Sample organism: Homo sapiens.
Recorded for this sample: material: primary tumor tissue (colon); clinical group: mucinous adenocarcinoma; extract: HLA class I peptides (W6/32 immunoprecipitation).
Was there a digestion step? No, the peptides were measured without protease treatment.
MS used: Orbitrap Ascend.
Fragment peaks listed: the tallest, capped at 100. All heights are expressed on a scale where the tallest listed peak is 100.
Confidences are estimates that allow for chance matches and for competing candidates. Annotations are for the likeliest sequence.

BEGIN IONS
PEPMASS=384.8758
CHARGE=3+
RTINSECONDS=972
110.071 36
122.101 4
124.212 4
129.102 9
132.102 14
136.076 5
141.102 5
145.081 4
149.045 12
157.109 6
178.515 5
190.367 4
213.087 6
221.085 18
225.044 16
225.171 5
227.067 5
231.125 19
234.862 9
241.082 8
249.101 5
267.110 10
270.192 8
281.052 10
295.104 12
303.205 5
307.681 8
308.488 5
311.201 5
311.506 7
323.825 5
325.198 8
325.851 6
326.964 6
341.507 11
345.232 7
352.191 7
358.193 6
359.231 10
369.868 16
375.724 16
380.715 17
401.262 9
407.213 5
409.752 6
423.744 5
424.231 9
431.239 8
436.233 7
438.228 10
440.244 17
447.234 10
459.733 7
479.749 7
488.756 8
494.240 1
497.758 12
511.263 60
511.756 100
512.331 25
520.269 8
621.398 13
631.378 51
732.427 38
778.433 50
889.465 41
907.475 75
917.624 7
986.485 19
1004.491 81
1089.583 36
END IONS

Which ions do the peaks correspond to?
1004.49 (b8-17), 907.48 (b7), 511.26 (b8^2), 631.38 (b5-18), 778.43 (b6), 889.47 (b7-18), 110.07 (immonium H), 512.33 (b4), 380.72 (b6-18^2), 132.10 (y1), 267.11 (HE internal), 270.19 (b2), 325.20 (b5^2), 249.10 (HE-18 internal)

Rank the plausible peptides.
RLNKHEENL - confident, 99%

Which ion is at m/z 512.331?
For m/z 512.331, the assignment is b4: the first 4 residues (RLNK), charge 1+.

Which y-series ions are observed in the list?
y1.

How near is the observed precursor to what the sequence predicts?
Referenced to the computed m/z of 384.8755, the error is +0.7 ppm.

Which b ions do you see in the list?
b2, b4, b5, b6, b7 and b8.